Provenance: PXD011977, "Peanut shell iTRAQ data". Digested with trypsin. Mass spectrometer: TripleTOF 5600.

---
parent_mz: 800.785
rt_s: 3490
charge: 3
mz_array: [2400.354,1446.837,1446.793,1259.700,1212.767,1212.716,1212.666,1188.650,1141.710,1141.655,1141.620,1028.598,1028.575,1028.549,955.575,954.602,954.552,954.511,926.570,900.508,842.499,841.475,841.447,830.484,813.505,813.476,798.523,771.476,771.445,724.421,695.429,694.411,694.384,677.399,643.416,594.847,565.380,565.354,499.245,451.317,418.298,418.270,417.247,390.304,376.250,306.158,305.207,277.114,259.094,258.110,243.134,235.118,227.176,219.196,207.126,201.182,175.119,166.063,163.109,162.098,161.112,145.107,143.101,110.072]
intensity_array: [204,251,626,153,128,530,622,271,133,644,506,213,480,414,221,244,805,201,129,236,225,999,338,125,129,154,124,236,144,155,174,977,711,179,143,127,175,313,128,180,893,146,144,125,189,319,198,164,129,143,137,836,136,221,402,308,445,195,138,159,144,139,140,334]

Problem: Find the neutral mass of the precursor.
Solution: A neutral mass of 2399.333 Da follows from (m/z − 1.00728) × 3.

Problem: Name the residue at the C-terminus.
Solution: Arginine [R].

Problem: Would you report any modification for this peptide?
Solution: Yes: an iTRAQ 8-plex tag on the N-terminus.

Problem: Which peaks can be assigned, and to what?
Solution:
ion	m/z
y1+ +R	175.119
y3+ +LE	417.247
y5+ +LL	643.416
y6+ +Q	771.476
y7+ +E	900.508
y8+ +Q	1028.575
y9+ +I	1141.655
y10+ +A	1212.716
y12+ +PH	1446.793
b1+ +[+304.2054]-L	418.298
b2+ +F	565.354
b3+ +E	694.411
b4+ +F	841.475
b5+ +L	954.552
b7+ +PH	1188.650
b7++	594.847
b8+ +A	1259.700
y13-H2O++	771.445
a1+	390.304
a4+	813.476
a5+	926.570
p+	2400.354
PH-CO internal	207.126
LL internal	227.176
PH internal	235.118
LE internal	243.134
QE internal	258.110
PHA internal	306.158
immonium H	110.072

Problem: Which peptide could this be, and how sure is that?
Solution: [+304.2054]-LFEFLPHAIQEQLLLER
ID confidence: 99%

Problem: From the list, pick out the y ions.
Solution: y1, y3, y5, y6, y7, y8, y9, y10 and y12.

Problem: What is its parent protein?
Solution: Pyrophosphate--fructose 6-phosphate 1-phosphotransferase subunit beta (PFP-BETA, A0A445EL27), residues 378 to 394.